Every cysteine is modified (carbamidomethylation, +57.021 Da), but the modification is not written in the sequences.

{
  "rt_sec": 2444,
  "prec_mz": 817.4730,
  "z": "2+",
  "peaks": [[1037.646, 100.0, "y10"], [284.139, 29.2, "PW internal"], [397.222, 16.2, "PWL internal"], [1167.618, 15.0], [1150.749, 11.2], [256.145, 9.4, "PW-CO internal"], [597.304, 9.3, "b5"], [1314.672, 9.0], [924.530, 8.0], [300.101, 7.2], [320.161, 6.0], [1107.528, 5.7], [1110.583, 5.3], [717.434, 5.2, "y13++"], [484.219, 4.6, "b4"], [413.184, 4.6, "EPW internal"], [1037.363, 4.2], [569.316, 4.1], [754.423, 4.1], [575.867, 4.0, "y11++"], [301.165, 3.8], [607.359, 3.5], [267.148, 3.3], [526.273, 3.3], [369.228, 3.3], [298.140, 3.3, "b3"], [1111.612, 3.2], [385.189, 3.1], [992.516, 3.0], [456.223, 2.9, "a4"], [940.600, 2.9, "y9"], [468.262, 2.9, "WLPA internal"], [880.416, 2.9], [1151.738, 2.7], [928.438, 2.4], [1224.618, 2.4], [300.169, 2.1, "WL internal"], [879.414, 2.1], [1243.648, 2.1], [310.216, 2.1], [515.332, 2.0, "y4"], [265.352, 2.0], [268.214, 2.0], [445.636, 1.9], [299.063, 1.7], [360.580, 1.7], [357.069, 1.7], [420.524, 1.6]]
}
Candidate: AEPWLPAALAVQLVR
Assignment confidence: high
Alternative assignments: none
Elemental formula: C77H124N20O19
Precursor mass error: -2.3 ppm
Share of listed intensity explained: 59%
Bonds covered: 6 of 14
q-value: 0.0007
Neutral mass: 1632.931 Da
Residues the ladder does not order: A1-E2, A7-V11, Q12-R15
Another precursor seems to contribute: TAFFGGEGLFFATLR, 2+, precursor 817.42. Ions: 320.16: b3, 607.36: y5, 754.42: y6, 880.42: b9, 924.53: y8, 1167.62: y11

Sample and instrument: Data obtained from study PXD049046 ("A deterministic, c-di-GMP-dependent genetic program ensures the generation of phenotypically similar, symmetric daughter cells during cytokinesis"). This one is from Myxococcus xanthus. Cells with biotin 100 µM and cephalexin 35 µg/ml for 4 h; RIPA lysis, streptavidin bead enrichment, on-bead trypsin digest, C18 desalting; nanoLC C18 40 min gradient, Orbitrap Exploris 480, data-dependent acquisition. Conditions of this sample: material: cells; treatment: biotin 100 µM and cephalexin 35 µg/ml; time: 4 h; medium: 1% CTT liquid medium; extract: streptavidin enrichment of biotinylated proteins, on-bead tryptic digest. The protease used was trypsin. MS2 spectra: HCD, acquired on Orbitrap Exploris 480.